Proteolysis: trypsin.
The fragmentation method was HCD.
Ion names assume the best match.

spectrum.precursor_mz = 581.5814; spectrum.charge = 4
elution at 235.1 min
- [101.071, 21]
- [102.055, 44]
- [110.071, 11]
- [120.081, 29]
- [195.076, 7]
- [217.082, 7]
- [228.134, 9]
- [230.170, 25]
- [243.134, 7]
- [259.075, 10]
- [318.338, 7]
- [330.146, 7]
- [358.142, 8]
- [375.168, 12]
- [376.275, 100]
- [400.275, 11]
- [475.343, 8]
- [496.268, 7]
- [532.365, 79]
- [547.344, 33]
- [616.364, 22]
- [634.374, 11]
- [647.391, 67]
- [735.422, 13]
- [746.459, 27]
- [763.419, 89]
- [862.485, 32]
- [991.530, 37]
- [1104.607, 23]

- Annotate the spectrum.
  376.28 is y1, 475.34 is y2, 532.37 is y3, 647.39 is y4, 746.46 is y5, 400.28 is b2, 547.34 is b3, 634.37 is b4, 763.42 is b5, 862.49 is b6, 991.53 is b7, 1104.61 is b8, 616.36 is b4-H2O, 735.42 is a5, 217.08 is internal SE, 228.13 is internal VQ, 243.13 is internal EL, 375.17 is internal VQM(+15.99), 101.07 is Imm-Q, 102.06 is Imm-E, 120.08 is Imm-F, 230.17 is tag ion

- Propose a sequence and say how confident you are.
  (+229.16)-LGFSEVELVQM(+15.99)VVDGVK(+229.16)
P(correct): 99%